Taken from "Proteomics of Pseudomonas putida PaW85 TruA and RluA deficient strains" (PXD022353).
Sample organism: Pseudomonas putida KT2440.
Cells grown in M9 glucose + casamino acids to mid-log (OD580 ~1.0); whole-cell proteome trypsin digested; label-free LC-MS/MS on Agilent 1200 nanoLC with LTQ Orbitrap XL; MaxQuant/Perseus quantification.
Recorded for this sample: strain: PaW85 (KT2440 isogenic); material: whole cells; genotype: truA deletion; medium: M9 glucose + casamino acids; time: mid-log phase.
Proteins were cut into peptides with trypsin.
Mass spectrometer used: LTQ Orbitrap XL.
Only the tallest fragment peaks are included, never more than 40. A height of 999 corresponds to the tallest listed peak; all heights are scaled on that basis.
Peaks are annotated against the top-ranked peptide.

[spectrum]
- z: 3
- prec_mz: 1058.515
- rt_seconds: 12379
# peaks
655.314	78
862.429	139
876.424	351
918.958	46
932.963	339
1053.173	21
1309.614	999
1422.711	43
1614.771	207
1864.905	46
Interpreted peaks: y11 = 1309.614; y11^2 = 655.314; y12 +L = 1422.711; b13 = 1614.771; b14^2 +H = 876.424; b15 +L = 1864.905; b15^2 = 932.963
Interpretation: YVNEVAYREFITEHLPQNEFFGESVR 60%
Neutral mass: 3172.523 Da